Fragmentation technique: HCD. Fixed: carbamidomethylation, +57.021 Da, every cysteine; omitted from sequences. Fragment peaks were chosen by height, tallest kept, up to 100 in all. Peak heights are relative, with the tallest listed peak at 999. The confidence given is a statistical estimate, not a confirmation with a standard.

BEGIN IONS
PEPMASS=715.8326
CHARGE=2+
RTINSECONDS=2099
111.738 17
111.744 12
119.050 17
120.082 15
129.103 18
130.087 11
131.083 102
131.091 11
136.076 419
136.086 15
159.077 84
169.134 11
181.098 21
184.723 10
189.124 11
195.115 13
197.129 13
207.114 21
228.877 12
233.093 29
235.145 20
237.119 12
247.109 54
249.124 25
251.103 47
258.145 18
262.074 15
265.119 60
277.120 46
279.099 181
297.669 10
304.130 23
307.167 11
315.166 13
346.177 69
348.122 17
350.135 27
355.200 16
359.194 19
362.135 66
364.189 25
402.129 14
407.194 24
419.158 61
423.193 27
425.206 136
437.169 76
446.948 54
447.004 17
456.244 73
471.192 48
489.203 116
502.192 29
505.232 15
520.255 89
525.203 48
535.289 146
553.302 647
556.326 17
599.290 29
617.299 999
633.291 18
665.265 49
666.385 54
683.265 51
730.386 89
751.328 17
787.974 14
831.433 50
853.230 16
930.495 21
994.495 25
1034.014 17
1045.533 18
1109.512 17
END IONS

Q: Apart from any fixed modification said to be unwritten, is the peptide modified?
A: Yes: oxidation on M10.

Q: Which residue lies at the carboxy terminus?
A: K, that is, lysine.

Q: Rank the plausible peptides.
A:
1. SAYDYTIPPM[+15.9949]EK 99%

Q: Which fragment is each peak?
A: 617.299: y5 | 553.302: y5-64 | 136.076: Y immonium | 279.099: int(YD) | 131.083: a2 | 730.386: y6 | 159.077: b2 | 437.169: b4 | 456.244: y4-64 | 419.158: b4-18 | 265.119: int(YT) | 247.109: int(YT-18) | 666.385: y6-64 | 683.265: b6-18 | 831.433: y7 | 471.192: int(PPM[+15.9949]E) | 251.103: int(YD-28) | 599.290: y5-18 | 350.135: int(AYD) | 423.193: y3 | 994.495: y8 | 304.130: b3-18 | 930.495: y8-64 | 359.194: y3-64 | 129.103: y1-18 | 258.145: y2-18 | 195.115: int(PP) | 130.087: y1-17

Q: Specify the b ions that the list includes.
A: b2 and b4.

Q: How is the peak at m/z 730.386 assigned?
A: m/z 730.386 is due to y6, that is, the last 6 residues (IPPMEK), charge 1+.

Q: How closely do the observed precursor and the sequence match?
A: Compared with the calculated m/z (715.8290), the error amounts to +5.0 ppm.

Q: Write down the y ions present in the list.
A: y3, y5, y6, y7 and y8.